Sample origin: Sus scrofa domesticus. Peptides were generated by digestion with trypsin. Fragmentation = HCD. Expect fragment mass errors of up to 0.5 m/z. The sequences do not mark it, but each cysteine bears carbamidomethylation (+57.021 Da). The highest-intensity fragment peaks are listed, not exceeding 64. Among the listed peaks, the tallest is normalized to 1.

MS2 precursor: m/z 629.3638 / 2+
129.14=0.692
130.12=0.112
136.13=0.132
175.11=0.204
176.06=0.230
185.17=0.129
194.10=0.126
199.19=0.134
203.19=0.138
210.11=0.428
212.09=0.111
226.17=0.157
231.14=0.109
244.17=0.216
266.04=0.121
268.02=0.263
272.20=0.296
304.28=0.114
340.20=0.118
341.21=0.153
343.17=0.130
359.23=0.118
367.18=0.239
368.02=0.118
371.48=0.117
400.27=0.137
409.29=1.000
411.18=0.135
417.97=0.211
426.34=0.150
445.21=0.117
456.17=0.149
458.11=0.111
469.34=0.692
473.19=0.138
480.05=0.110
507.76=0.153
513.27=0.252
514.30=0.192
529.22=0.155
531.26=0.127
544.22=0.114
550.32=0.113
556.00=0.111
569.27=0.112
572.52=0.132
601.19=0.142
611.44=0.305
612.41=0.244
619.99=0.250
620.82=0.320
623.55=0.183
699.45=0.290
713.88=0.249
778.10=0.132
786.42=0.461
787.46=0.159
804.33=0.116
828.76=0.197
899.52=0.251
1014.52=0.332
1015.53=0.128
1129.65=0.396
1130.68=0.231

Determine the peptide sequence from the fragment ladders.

With m/z 629.3638 and charge 2+, the precursor has a neutral mass of 1256.713 Da.

We read the y series from the C-terminus, starting from water plus a proton (19.018):
y1 175.11: +156.09 = R
y2 272.20: +97.09 = P
y3 400.27: +128.07 = K/Q
y4 513.27: +113.00 = L/I
y5 612.41: +99.14 = V
y6 699.45: +87.04 = S
y7 786.42: +86.97 = S
y8 899.52: +113.10 = L/I
y9 1014.52: +115.00 = D
y10 1129.65: +115.13 = D
The last y ion falls 128.07 short of MH+, which corresponds to K/Q

b-ion ladder, read starting at the N-terminus, from a single proton (1.007):
b2 244.17: +243.16 = a gap, perhaps D + K/Q, or E + N, or G + W, or R + S
b3 359.23: +115.06 = D

Peptide: KDDLSSVLKPR | calculated mass: 1256.709 Da. Caveat: nothing in these steps tells L from I or K from Q.

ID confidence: 0.99
What each peak is:
m/z 786.42: y7
m/z 1129.65: y10
m/z 1014.52: y9
m/z 620.82: parent-H2O 2+
m/z 272.20: y2
m/z 699.45: y6
m/z 513.27: y4
m/z 899.52: y8
m/z 612.41: y5
m/z 1130.68: y10 isotope
m/z 244.17: b2
m/z 175.11: y1
m/z 787.46: y7 isotope
m/z 226.17: b2-H2O
m/z 341.21: b3-H2O or y6-H2O 2+
m/z 507.76: y9 2+
m/z 400.27: y3
m/z 1015.53: y9 isotope
m/z 531.26: a5
m/z 359.23: b3